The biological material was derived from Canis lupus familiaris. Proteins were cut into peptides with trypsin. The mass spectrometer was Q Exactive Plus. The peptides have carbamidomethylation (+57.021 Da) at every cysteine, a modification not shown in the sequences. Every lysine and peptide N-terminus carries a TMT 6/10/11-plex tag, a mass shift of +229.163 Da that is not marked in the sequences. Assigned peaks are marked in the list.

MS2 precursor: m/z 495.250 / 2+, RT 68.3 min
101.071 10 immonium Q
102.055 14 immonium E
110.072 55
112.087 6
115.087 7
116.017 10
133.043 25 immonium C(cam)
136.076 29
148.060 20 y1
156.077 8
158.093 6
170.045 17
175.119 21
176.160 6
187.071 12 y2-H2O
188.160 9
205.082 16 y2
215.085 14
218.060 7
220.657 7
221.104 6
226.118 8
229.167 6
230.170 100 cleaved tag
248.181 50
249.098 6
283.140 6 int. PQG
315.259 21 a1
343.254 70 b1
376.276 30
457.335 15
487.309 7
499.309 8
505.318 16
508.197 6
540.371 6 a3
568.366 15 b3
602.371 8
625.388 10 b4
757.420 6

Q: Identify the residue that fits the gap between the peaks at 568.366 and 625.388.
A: The gap comes to 57.022. The residue that fits is glycine (G), residue mass 57.021.

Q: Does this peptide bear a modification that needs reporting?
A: The answer is no.

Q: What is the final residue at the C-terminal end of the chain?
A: Glutamate [E].

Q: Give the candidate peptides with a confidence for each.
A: LPQGCGE (confident)

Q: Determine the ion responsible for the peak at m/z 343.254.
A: Ion b1 is the peak at m/z 343.254: the first residue (L), charge 1+.

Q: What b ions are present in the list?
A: b1, b3 and b4.

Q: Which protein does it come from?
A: C4a anaphylatoxin (LOC481722, A0A8P0PB17), residues 1160 to 1166; number of other genes with the same peptide: 1.

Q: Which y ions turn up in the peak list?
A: y1 and y2.